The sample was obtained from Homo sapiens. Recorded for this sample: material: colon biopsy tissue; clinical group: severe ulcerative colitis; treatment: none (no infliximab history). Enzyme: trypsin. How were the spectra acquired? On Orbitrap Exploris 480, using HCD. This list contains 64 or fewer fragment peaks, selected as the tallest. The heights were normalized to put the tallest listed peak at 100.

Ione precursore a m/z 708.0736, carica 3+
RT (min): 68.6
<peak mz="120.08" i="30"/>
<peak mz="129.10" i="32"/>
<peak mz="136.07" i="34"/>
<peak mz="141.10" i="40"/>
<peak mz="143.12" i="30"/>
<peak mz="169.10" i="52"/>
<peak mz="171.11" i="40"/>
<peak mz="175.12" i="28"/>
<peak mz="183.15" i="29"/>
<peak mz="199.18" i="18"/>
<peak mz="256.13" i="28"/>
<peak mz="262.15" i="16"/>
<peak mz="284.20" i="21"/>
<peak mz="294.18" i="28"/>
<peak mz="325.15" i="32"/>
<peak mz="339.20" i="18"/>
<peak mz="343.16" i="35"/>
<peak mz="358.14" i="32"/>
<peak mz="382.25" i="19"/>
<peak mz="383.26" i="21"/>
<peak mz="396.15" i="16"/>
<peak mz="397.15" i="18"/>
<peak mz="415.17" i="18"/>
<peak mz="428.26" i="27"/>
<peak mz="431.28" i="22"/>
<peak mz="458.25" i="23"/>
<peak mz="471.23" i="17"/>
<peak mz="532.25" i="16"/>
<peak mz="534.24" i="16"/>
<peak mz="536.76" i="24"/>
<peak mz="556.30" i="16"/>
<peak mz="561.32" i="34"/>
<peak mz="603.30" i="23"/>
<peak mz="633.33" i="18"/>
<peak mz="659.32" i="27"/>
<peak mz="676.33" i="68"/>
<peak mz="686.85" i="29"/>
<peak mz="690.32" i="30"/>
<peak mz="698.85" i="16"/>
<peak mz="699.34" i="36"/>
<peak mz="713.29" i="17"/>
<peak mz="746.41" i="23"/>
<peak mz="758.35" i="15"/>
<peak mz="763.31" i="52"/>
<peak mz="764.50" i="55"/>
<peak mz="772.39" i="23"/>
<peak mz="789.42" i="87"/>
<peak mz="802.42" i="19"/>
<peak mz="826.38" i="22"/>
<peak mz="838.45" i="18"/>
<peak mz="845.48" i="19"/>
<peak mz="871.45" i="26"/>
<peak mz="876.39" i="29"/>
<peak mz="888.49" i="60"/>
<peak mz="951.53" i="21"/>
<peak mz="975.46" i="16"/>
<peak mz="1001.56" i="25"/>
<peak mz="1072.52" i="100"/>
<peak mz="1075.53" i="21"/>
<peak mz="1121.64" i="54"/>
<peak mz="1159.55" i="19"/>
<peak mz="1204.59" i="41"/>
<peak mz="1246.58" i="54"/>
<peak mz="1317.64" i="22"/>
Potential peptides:
1. VAIVKPGVPMEIVLNK(+43.01)ESR | 90%
Formula: C94H164N26O27S
Theoretical neutral mass: 2121.1980 Da
Mass error: +0.5 ppm
Matched intensity: 37%
Backbone bonds with an ion: 11 of 18
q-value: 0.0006
From protein: Hypoxia up-regulated protein 1 (HYOU1, Q9Y4L1)
Residues the ladder does not order: V1-A2, K5-V8, M10-E11, N15-E17
Peak annotations:
<peak mz="120.08" i="30"/> "n/a"
<peak mz="129.10" i="32"/> "n/a"
<peak mz="136.07" i="34"/> "n/a"
<peak mz="141.10" i="40"/> "n/a"
<peak mz="143.12" i="30"/> "a2"
<peak mz="169.10" i="52"/> "n/a"
<peak mz="171.11" i="40"/> "b2"
<peak mz="175.12" i="28"/> "y1"
<peak mz="183.15" i="29"/> "n/a"
<peak mz="199.18" i="18"/> "n/a"
<peak mz="256.13" i="28"/> "n/a"
<peak mz="262.15" i="16"/> "y2"
<peak mz="284.20" i="21"/> "b3"
<peak mz="294.18" i="28"/> "n/a"
<peak mz="325.15" i="32"/> "n/a"
<peak mz="339.20" i="18"/> "n/a"
<peak mz="343.16" i="35"/> "n/a"
<peak mz="358.14" i="32"/> "int(PME)"
<peak mz="382.25" i="19"/> "int(VKPG)"
<peak mz="383.26" i="21"/> "b4"
<peak mz="396.15" i="16"/> "n/a"
<peak mz="397.15" i="18"/> "n/a"
<peak mz="415.17" i="18"/> "n/a"
<peak mz="428.26" i="27"/> "n/a"
<peak mz="431.28" i="22"/> "b9(2+)"
<peak mz="458.25" i="23"/> "n/a"
<peak mz="471.23" i="17"/> "int(PMEI)"
<peak mz="532.25" i="16"/> "n/a"
<peak mz="534.24" i="16"/> "n/a"
<peak mz="536.76" i="24"/> "n/a"
<peak mz="556.30" i="16"/> "n/a"
<peak mz="561.32" i="34"/> "b11(2+)"
<peak mz="603.30" i="23"/> "n/a"
<peak mz="633.33" i="18"/> "n/a"
<peak mz="659.32" i="27"/> "y5-NH3"
<peak mz="676.33" i="68"/> "y5"
<peak mz="686.85" i="29"/> "n/a"
<peak mz="690.32" i="30"/> "n/a"
<peak mz="698.85" i="16"/> "n/a"
<peak mz="699.34" i="36"/> "n/a"
<peak mz="713.29" i="17"/> "n/a"
<peak mz="746.41" i="23"/> "n/a"
<peak mz="758.35" i="15"/> "n/a"
<peak mz="763.31" i="52"/> "n/a"
<peak mz="764.50" i="55"/> "b8"
<peak mz="772.39" i="23"/> "y6-NH3"
<peak mz="789.42" i="87"/> "y6"
<peak mz="802.42" i="19"/> "n/a"
<peak mz="826.38" i="22"/> "n/a"
<peak mz="838.45" i="18"/> "n/a"
<peak mz="845.48" i="19"/> "n/a"
<peak mz="871.45" i="26"/> "y7-NH3"
<peak mz="876.39" i="29"/> "n/a"
<peak mz="888.49" i="60"/> "y7"
<peak mz="951.53" i="21"/> "n/a"
<peak mz="975.46" i="16"/> "n/a"
<peak mz="1001.56" i="25"/> "y8"
<peak mz="1072.52" i="100"/> "n/a"
<peak mz="1075.53" i="21"/> "n/a"
<peak mz="1121.64" i="54"/> "b11"
<peak mz="1159.55" i="19"/> "n/a"
<peak mz="1204.59" i="41"/> "n/a"
<peak mz="1246.58" i="54"/> "n/a"
<peak mz="1317.64" i="22"/> "n/a"